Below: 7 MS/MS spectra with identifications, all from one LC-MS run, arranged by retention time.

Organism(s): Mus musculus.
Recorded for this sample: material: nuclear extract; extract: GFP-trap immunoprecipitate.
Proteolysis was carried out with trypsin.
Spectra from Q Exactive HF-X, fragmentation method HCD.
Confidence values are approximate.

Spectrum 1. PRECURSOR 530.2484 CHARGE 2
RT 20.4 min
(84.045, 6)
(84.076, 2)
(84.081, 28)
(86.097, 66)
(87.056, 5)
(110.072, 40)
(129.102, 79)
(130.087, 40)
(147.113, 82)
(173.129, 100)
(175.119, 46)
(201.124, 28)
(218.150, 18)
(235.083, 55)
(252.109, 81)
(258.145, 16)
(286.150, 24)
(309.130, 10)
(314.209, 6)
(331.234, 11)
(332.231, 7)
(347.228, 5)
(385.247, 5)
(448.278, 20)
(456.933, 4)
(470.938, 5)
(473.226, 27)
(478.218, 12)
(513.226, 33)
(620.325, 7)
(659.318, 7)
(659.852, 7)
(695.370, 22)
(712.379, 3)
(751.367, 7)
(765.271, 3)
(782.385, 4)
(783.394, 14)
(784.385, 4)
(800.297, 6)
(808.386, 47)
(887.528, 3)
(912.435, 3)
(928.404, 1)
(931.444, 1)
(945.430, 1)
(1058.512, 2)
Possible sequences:
- NHGMGDTSIK - 99%
Explained peaks: [(173.129, "int(SI-CO)"), (147.113, "y1"), (252.109, "b2"), (129.102, "y1-H2O"), (86.097, "imm L/I"), (235.083, "b2-NH3"), (808.386, "y8"), (130.087, "y1-NH3"), (110.072, "imm H"), (84.081, "imm K-NH3"), (201.124, "int(SI)"), (473.226, "y9^2"), (448.278, "y4"), (309.130, "b3"), (620.325, "y6"), (751.367, "y7"), (800.297, "b8"), (347.228, "y3"), (87.056, "a1")]

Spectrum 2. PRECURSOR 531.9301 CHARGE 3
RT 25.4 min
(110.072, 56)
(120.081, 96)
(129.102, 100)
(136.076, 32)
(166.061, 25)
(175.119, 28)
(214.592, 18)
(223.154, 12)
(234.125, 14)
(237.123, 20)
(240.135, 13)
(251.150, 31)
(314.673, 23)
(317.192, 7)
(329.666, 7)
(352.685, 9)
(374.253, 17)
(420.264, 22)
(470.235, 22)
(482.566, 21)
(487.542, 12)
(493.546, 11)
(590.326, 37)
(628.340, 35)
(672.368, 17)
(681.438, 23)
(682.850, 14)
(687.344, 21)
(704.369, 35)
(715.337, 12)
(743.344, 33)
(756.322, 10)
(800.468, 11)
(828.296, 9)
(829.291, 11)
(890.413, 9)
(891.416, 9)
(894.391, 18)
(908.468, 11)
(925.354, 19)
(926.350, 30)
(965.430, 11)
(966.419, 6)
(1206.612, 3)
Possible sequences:
- YSHGAGLGFNSEARK - 90%
Explained peaks: [(129.102, "y1-H2O"), (120.081, "imm F"), (110.072, "imm H"), (590.326, "y5"), (704.369, "y6"), (743.344, "b8"), (136.076, "imm Y"), (687.344, "y6-NH3"), (374.253, "y3"), (715.337, "b14-H2O^2"), (908.468, "y8"), (352.685, "y6^2"), (891.416, "y8-NH3"), (890.413, "b9"), (1206.612, "y12")]

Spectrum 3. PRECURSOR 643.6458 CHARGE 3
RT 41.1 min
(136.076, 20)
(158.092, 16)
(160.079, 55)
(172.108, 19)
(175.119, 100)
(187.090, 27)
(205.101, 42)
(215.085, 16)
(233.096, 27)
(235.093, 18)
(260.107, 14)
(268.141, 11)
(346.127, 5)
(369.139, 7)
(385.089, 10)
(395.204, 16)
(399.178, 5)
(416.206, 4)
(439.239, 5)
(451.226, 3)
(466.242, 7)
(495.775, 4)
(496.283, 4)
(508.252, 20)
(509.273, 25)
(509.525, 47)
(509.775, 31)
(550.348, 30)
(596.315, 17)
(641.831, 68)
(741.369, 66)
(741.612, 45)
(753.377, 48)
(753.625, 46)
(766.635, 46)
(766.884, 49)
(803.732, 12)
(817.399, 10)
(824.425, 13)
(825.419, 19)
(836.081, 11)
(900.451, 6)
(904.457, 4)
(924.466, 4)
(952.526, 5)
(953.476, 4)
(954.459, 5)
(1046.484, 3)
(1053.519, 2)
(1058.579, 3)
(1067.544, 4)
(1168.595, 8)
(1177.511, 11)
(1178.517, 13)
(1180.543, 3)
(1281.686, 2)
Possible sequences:
- MMQEQITDKSSLAYQR - 90%
Explained peaks: [(175.119, "y1"), (136.076, "imm Y"), (825.419, "y14-NH3^2"), (235.093, "a2"), (158.092, "y1-NH3"), (824.425, "y7"), (1168.595, "y10"), (466.242, "y3"), (952.526, "y8"), (1067.544, "y9"), (1281.686, "y11")]

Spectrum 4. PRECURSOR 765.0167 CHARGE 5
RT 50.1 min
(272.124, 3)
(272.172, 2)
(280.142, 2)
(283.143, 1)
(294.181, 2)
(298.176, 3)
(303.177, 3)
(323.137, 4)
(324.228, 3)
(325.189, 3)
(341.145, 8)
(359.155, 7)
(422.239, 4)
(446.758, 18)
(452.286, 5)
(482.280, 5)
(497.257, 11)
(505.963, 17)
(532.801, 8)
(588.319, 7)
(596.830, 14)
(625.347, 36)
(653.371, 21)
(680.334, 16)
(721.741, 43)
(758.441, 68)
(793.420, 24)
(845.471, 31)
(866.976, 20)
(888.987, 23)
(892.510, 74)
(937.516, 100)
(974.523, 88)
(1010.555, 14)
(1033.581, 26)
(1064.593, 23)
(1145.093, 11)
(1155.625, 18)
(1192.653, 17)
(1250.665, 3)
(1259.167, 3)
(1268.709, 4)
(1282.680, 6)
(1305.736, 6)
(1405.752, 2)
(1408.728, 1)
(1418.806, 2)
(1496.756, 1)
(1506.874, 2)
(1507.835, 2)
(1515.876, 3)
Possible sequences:
- LSAEAAHLPHLRPLPESQPSSSPLLQTAPGIKGHQR - 90%
Explained peaks: [(937.516, "y18^2"), (974.523, "b18^2"), (892.510, "y8"), (758.441, "y14^2"), (625.347, "y5"), (845.471, "y16^2"), (793.420, "b8"), (888.987, "y17^2"), (1064.593, "y10"), (653.371, "y12^2"), (866.976, "b16^2"), (446.758, "y8^2"), (1192.653, "y11"), (505.963, "y14^3"), (680.334, "b7"), (596.830, "y11^2"), (1145.093, "b22-NH3^2"), (497.257, "y4"), (532.801, "y10^2"), (588.319, "y11-NH3^2"), (359.155, "int(SAEA)"), (1305.736, "y12"), (482.280, "y9^2"), (452.286, "int(PLLQ)"), (324.228, "int(PLL)"), (272.124, "int(AEA)"), (1515.876, "y14"), (298.176, "y8^3"), (303.177, "y2"), (280.142, "int(AAH)")]

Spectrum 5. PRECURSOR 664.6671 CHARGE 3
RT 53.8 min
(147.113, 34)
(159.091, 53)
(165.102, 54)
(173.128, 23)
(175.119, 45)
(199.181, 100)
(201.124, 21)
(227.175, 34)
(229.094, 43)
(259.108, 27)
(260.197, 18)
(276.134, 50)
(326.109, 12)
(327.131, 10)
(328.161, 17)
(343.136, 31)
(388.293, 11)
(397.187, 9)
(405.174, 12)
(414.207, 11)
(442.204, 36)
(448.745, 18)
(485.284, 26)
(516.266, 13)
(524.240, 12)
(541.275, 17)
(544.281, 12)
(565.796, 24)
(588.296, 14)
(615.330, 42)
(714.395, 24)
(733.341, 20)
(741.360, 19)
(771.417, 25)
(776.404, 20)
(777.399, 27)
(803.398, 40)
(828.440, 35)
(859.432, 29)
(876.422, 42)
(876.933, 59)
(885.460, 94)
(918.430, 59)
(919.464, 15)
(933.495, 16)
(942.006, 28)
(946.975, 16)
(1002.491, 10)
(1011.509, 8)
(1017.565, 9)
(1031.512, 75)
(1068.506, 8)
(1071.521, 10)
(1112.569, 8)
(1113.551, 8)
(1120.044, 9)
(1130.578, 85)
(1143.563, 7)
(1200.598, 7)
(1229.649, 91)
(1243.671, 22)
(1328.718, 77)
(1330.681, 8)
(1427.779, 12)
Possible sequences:
- FQEAWSPEHTYLDKLK - 90%
Explained peaks: [(159.091, "imm W"), (276.134, "b2"), (147.113, "y1"), (259.108, "b2-NH3"), (1243.671, "y10"), (260.197, "y2"), (405.174, "b3"), (388.293, "y3"), (1017.565, "y8"), (1330.681, "y11")]

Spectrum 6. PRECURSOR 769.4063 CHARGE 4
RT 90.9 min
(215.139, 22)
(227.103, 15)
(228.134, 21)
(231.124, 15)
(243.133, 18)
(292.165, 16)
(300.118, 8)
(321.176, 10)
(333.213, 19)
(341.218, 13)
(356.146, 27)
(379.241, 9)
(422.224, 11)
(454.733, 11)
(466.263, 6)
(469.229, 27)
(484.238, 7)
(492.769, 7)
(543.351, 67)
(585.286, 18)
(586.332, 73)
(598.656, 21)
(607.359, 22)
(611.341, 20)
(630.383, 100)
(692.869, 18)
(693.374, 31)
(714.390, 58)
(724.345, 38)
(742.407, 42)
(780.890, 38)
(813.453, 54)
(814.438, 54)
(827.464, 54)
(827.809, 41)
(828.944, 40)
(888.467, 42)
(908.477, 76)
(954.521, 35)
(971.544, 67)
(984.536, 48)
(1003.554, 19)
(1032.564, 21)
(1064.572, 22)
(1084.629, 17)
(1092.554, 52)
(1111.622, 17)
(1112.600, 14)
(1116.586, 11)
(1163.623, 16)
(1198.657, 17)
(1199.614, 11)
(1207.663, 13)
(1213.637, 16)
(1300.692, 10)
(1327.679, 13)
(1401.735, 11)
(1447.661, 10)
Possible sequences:
- KHLEVWDPSPEEIITSEINNLSPLSVK - 99%
Explained peaks: [(630.383, "y6"), (908.477, "b7"), (543.351, "y5"), (971.544, "y9"), (1092.554, "b9"), (724.345, "b12^2"), (780.890, "b13^2"), (954.521, "y9-NH3"), (356.146, "int(PEE)"), (469.229, "int(PEEI)"), (607.359, "b5"), (215.139, "y4-NH3^2"), (333.213, "y3"), (692.869, "y13-NH3^2"), (1084.629, "y10"), (1401.735, "y13"), (454.733, "b7^2"), (1447.661, "b12"), (1300.692, "y12"), (379.241, "b3"), (300.118, "int(DPS)")]

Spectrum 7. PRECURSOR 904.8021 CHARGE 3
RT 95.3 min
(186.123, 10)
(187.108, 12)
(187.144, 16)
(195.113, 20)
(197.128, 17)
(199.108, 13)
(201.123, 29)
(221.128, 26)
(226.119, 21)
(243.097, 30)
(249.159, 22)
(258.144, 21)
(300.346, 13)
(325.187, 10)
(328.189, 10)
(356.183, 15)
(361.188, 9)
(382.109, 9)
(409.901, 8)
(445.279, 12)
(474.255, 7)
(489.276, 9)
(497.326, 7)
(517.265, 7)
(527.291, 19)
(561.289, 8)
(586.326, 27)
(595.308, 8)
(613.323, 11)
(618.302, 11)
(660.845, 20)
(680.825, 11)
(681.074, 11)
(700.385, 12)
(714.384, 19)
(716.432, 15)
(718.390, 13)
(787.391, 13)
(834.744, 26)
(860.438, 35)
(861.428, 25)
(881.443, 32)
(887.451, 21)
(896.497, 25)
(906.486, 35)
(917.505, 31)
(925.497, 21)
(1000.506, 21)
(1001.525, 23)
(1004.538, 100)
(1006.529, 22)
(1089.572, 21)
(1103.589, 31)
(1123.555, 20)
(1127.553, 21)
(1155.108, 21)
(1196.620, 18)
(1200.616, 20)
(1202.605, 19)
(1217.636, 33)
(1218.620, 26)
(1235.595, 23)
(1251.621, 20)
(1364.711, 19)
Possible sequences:
- (ac)-AEIKEKICDYLFNVSNSSALNLAK - 90%
Explained peaks: [(1004.538, "y10"), (1217.636, "y12"), (1103.589, "y11"), (917.505, "y9"), (243.097, "b2"), (201.123, "y2-NH3"), (1235.595, "b10"), (1200.616, "y12-NH3"), (1364.711, "y13"), (356.183, "b3"), (716.432, "y7"), (445.279, "y4"), (613.323, "b5"), (618.302, "b10^2"), (328.189, "a3"), (361.188, "int(FNV)"), (382.109, "int(CDY)"), (595.308, "b5-H2O")]